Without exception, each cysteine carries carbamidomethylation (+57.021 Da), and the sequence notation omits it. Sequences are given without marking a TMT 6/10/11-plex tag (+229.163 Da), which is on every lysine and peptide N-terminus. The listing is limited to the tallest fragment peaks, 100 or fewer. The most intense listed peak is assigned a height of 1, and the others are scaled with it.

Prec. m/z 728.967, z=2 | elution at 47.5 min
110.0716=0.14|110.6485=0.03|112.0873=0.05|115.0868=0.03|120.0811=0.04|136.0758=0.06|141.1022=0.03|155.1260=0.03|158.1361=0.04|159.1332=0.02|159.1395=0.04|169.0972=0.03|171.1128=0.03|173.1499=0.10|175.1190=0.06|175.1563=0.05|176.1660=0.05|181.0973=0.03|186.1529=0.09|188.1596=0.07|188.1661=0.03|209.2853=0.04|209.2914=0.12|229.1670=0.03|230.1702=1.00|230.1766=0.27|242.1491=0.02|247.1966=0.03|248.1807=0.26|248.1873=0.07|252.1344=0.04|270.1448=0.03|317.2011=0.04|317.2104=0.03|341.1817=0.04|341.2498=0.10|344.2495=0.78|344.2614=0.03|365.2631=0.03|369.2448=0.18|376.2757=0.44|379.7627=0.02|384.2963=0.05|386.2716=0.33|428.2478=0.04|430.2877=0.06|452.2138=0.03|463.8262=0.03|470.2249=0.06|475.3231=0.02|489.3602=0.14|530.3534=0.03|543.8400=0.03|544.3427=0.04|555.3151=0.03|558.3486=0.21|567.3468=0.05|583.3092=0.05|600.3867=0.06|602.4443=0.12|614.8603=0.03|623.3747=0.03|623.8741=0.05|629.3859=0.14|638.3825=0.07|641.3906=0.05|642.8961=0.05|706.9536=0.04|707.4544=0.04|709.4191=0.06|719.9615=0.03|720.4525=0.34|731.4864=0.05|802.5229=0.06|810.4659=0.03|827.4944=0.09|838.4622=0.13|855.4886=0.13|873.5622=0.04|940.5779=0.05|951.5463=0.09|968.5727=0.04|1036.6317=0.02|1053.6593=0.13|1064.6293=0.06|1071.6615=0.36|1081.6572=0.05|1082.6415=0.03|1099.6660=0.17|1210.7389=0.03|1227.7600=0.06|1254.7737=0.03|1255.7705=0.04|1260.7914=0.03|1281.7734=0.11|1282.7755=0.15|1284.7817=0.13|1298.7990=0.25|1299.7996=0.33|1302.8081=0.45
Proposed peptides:
1. RPTAAELLK [0.99]
Calculated monoisotopic mass: 1455.9179 Da | Matched intensity: 41% | Backbone bonds with an ion: 7 of 8 | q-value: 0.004 | From protein: STE20/SPS1-related proline-alanine-rich protein kinase (STK39, Q9UEW8) | Location: 325-333 | Taxon: Homo sapiens | Order not shown by the fragments: P2-T3
Ion assignments:
230.17  cleaved tag
376.28  y1
1071.66  y8
720.45  p-17(2+)
386.27  b1
489.36  y2
838.46  b6-17
1053.66  y8-18
855.49  b6
602.44  y3
951.55  b7-17
827.49  a6
638.38  b4-17
802.52  y5
1064.63  b8-17
470.22  int. PTAAE
709.42  b5-17
112.09  Imm-R-17
1081.66  b8
731.49  y4
940.58  a7
583.31  int. PTAAEL
567.35  b3-17
252.13  int. PTA-18
428.25  b6(2+)
968.57  b7
341.18  int. PTAA
873.56  y6
270.14  int. PTA
719.96  p-18(2+)

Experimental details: Organism: Homo sapiens. Sample details: run type: fraction series; material: cells; fraction: 6. The protease used was trypsin. The peptide ions were fragmented by HCD; the mass spectrometer was Q Exactive HF.